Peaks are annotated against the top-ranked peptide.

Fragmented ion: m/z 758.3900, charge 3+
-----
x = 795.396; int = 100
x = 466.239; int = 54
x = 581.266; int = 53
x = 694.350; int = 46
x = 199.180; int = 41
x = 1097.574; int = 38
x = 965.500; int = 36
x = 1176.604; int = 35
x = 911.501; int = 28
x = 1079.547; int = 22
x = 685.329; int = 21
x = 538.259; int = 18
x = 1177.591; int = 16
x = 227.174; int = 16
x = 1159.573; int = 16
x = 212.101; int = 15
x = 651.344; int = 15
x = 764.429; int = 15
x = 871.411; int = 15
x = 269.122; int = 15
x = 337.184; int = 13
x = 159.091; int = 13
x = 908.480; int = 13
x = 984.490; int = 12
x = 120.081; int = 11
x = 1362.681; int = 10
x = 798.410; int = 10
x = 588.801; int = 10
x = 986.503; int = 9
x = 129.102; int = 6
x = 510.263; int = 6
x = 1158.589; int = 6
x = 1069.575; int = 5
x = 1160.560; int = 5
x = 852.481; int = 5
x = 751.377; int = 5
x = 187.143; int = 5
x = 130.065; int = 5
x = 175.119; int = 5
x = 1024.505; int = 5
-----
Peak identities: y1 +R 175.119, y4 +YAG 466.239, y5 +D 581.266, y6 +I 694.350, y7 +T 795.396, y8 +L 908.480, y9 +G 965.500, y10 +N 1079.547, y11 +P 1176.604, y11++ 588.801, y12 +W 1362.681, b2 +II 227.174, b6 651.344, b7 +L 764.429, b8 +F 911.501, b9 +W 1097.574, y11-H2O 1158.589, y11-NH3 1159.573, a2 199.180, a9 1069.575, int PN 212.101, int PNG 269.122, imm(F) 120.081, imm(W) 159.091
Ranked matches:
- IIADTHLFWPNGLTIDYAGR, 90%
Modified residues: none | Elemental formula: C106H157N27O29 | Calculated mass: 2272.1641 Da | Precursor mass error: -7.0 ppm | Matched intensity: 80% | Backbone bonds with an ion: 13 of 19 | Source protein: Low-density lipoprotein receptor-related protein 4 (LRP4, O75096) | Location: 591-610 | Taxon: Homo sapiens | Precursor neutral mass: 2272.148 Da | Order not shown by the fragments: A3-H6, Y17-G19

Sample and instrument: Sampled organism(s): Homo sapiens. Enzyme used for proteolysis: trypsin. Which fragmentation method? HCD.